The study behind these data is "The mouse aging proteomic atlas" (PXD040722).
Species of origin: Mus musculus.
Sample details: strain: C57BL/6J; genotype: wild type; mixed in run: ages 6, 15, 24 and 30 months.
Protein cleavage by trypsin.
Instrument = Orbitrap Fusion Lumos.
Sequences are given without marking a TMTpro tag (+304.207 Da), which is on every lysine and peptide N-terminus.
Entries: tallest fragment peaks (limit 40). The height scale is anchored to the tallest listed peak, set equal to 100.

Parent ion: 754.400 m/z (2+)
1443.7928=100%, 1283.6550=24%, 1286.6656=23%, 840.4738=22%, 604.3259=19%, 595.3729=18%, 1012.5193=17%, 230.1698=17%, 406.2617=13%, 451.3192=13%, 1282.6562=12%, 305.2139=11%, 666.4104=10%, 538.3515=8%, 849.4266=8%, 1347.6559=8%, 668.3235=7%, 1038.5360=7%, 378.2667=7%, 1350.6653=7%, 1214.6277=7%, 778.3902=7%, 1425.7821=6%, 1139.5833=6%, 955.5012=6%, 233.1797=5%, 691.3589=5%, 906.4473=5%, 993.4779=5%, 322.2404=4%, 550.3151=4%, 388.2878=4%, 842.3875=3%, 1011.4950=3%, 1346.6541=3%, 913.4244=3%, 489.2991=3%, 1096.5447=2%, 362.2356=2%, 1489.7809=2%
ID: TM[+15.9949]DSSAGSK
Match confidence: confident
Elemental formula: C49[13C]14H108N12[15N]4O23S; Theoretical neutral mass: 1506.7845 Da; Bonds covered: 7 of 8; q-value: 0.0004; Protein: DnaJ homolog subfamily A member 3, mitochondrial (Dnaja3, Q99M87); Position in protein: 450-458
Labelled peaks:
mz,ion
451.3192,y1
538.3515,y2
595.3729,y3
666.4104,y4
840.4738,y6
955.5012,y7
406.2617,b1
668.3235,b3
842.3875,b5
913.4244,b6
1038.5360,y8-CH4SO
489.2991,b2-CH4SO
604.3259,b3-CH4SO
691.3589,b4-CH4SO
778.3902,b5-CH4SO
849.4266,b6-CH4SO
906.4473,b7-CH4SO
993.4779,b8-CH4SO
378.2667,a1
305.2139,cleaved tag